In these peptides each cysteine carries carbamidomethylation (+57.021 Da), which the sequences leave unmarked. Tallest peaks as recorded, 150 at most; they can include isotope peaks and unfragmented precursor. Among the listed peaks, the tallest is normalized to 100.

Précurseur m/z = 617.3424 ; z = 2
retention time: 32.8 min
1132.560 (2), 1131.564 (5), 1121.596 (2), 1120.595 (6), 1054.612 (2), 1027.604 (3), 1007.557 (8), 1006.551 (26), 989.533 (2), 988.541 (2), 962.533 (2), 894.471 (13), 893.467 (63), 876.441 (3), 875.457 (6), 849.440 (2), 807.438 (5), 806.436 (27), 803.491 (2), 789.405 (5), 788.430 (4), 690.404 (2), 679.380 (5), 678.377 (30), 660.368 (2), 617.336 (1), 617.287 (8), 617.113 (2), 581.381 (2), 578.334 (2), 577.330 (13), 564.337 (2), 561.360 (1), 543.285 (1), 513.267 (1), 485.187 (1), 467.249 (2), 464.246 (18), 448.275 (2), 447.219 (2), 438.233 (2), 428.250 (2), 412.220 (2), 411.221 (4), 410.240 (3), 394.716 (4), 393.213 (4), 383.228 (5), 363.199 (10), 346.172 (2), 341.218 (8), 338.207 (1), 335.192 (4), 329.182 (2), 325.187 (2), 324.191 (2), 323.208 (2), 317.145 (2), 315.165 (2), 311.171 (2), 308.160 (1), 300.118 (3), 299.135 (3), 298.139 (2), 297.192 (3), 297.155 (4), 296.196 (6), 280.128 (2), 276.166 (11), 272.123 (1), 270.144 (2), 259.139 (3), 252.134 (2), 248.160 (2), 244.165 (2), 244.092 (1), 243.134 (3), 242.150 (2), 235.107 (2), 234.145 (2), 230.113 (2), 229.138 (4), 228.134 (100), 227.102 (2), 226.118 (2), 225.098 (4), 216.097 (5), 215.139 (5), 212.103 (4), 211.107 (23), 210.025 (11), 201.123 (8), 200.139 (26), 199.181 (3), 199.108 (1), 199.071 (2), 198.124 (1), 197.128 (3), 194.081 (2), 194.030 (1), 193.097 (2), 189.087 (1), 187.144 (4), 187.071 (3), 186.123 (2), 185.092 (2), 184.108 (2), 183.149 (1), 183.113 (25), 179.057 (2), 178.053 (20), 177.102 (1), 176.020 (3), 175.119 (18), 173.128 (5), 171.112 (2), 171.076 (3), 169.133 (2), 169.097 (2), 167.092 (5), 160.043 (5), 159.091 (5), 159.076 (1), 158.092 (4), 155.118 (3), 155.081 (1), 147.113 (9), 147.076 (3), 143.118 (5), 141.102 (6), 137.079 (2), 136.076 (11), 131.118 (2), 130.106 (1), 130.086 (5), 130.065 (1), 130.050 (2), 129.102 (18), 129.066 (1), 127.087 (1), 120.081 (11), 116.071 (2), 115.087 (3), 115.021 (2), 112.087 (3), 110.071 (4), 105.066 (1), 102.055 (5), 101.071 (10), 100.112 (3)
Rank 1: LNLSQTLTSTR (99%)
Modified residues: none; Formula: C51H92N16O19; Precursor error: -1.8 ppm; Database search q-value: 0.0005; Measured neutral mass: 1232.670 Da; Order taken from the database: none
Assigned peaks:
| m/z | ion |
|---|---|
| 101.071 | immonium Q |
| 112.087 | immonium R-NH3 |
| 158.092 | y1-NH3 |
| 171.076 | int. TS-H2O |
| 173.128 | int. LS-CO |
| 175.119 | y1 |
| 183.113 | int. LS-H2O |
| 187.144 | int. TL-CO |
| 189.087 | int. TS |
| 197.128 | int. TL-H2O |
| 200.139 | a2 |
| 201.123 | int. LS |
| 211.107 | b2-NH3 |
| 212.103 | int. QT-H2O |
| 215.139 | int. TL |
| 216.097 | int. SQ |
| 228.134 | b2 |
| 229.138 | b2 isotope |
| 230.113 | int. QT |
| 259.139 | y2-NH3 |
| 276.166 | y2 |
| 297.155 | int. NLS-H2O |
| 299.135 | int. SQT-H2O |
| 311.171 | int. LSQ-H2O |
| 315.165 | int. NLS |
| 317.145 | int. SQT |
| 323.208 | b3-H2O |
| 324.191 | b3-NH3 |
| 329.182 | int. LSQ |
| 341.218 | b3 |
| 346.172 | y3-NH3 |
| 363.199 | y3 |
| 394.716 | y7-H2O^2 |
| 410.240 | b4-H2O |
| 411.221 | b4-NH3 |
| 428.250 | b4 |
| 438.233 | y8-H2O^2 |
| 447.219 | y4-NH3 |
| 464.246 | y4 |
| 577.330 | y5 |
| 578.334 | y5 isotope |
| 660.368 | y6-H2O |
| 678.377 | y6 |
| 679.380 | y6 isotope |
| 788.430 | y7-H2O |
| 789.405 | y7-NH3 |
| 806.436 | y7 |
| 807.438 | y7 isotope |
| 875.457 | y8-H2O |
| 876.441 | y8-NH3 |
| 893.467 | y8 |
| 894.471 | y8 isotope |
| 988.541 | y9-H2O |
| 1006.551 | y9 |
| 1007.557 | y9 isotope |
| 1120.595 | y10 |
| 1121.596 | y10 isotope |

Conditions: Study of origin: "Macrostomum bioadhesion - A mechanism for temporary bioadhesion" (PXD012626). The sample was taken from Macrostomum lignano. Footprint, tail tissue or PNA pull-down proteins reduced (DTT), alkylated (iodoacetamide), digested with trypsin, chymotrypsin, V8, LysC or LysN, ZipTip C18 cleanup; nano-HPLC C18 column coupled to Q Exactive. Cleavage enzyme: trypsin. Fragment spectra were generated by HCD and measured on Q Exactive.